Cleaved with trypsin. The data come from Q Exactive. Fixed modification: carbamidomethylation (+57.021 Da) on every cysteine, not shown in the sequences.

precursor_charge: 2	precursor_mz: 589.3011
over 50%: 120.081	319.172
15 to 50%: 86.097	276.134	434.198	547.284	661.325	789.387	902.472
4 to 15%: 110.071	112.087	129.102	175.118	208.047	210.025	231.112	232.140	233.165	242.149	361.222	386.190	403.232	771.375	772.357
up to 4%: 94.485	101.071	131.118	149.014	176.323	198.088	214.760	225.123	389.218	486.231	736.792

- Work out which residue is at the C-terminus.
  Arginine (R)

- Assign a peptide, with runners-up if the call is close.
  AGFLQNLN[+0.9840]SGR, 0.99

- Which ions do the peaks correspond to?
  120.081 immonium F | 319.172 y3 | 661.325 y6 | 789.387 y7 | 276.134 b3 | 434.198 y4 | 86.097 immonium L/I | 547.284 y5 | 902.472 y8 | 772.357 y7-NH3 | 175.118 y1 | 361.222 a4 | 386.190 y7-H2O²⁺ | 232.140 y2 | 771.375 y7-H2O | 112.087 immonium R-NH3 | 242.149 int. LQ | 389.218 b4 | 101.071 a2

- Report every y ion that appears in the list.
  y1, y2, y3, y4, y5, y6, y7 and y8.

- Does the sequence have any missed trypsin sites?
  No, none.

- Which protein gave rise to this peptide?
  Uncharacterized protein (ECC02_001408, A0A7J6YFW3, Trypanosoma cruzi), residues 30 to 40; number of other genes with the same peptide: 1.